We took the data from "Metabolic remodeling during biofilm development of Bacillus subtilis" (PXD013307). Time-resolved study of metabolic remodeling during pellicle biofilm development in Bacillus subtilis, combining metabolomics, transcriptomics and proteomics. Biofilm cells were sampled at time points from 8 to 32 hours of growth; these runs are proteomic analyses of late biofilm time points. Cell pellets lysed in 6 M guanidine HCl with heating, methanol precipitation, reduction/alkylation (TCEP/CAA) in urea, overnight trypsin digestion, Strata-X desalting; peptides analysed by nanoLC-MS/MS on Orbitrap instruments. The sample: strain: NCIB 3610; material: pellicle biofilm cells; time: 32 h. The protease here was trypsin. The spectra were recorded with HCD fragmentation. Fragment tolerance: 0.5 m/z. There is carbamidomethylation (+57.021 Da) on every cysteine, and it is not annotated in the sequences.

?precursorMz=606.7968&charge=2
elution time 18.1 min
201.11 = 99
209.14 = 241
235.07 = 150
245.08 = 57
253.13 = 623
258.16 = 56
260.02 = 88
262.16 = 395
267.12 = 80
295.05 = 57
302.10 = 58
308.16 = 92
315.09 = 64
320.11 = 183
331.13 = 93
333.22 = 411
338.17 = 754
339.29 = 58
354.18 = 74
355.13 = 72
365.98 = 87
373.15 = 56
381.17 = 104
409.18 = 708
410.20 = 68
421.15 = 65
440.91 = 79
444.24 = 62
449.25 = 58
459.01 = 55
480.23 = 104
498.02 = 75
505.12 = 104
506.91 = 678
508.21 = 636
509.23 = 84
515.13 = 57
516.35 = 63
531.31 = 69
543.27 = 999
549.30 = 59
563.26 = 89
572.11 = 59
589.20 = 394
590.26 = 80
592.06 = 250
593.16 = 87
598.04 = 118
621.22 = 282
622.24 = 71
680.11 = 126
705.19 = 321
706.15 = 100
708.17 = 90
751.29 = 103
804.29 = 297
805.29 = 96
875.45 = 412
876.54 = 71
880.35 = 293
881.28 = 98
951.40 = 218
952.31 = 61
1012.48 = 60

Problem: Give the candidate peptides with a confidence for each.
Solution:
#1 AEHAVLSGDAKD 0.99

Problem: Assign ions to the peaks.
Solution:
| m/z | ion |
|---|---|
| 338.17 | b3 |
| 409.18 | b4 |
| 506.91 | y10²⁺ |
| 508.21 | b5 |
| 875.45 | y9 |
| 333.22 | y3 |
| 262.16 | y2 |
| 705.19 | y7 |
| 804.29 | y8 |
| 880.35 | b9 |
| 621.22 | b6 |
| 592.06 | y6 |
| 951.40 | b10 |
| 320.11 | b3-H2O |
| 598.04 | p-H2O²⁺ |
| 381.17 | a4 |
| 505.12 | y5 |
| 480.23 | a5 |
| 706.15 | y7 13C |
| 201.11 | b2 |
| 881.28 | b9 13C |
| 805.29 | y8 13C |
| 708.17 | b7 |
| 593.16 | y6 13C |
| 509.23 | b5 13C |
| 876.54 | y9 13C |
| 622.24 | b6 13C |
| 410.20 | b4 13C |
| 315.09 | y3-H2O |
| 952.31 | b10 13C |
| 1012.48 | y10 |
| 245.08 | y2-NH3 |

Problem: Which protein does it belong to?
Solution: Dipeptide transport ATP-binding protein DppD (dppD, P26905), residues 324 to 335.

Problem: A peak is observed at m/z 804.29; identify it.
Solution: Ion: y8. m/z: 804.29. Corresponds to the last 8 residues (VLSGDAKD), charge 1+.

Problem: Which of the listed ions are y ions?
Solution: y2, y3, y5, y6, y7, y8, y9 and y10.